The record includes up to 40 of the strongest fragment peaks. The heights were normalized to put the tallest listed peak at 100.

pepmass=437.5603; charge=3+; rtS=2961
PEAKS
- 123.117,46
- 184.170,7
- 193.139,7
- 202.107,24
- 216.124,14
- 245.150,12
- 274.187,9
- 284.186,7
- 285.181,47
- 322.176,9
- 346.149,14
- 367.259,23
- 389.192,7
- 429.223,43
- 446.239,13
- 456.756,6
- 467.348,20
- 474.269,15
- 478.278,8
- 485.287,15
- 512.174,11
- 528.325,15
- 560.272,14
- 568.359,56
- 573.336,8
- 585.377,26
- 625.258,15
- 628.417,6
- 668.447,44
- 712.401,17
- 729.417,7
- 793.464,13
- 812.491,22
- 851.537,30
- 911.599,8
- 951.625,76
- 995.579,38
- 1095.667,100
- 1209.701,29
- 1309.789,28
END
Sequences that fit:
  DSH[+57.0215]DLLVAEVR, 20%
  DSHD[+57.0215]LLVAEVR, 10%
  D[+57.0215]SHDLLVAEVR, 10%
Fragment matches, taking the likeliest candidate:
mz,ion
274.187,y2
474.269,y4
512.174,b4
573.336,y5
625.258,b5

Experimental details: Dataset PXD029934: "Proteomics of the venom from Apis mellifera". The sample was obtained from Apis mellifera. Sample conditions: material: crude venom. Digest: trypsin. Instrument | Q Exactive HF-X.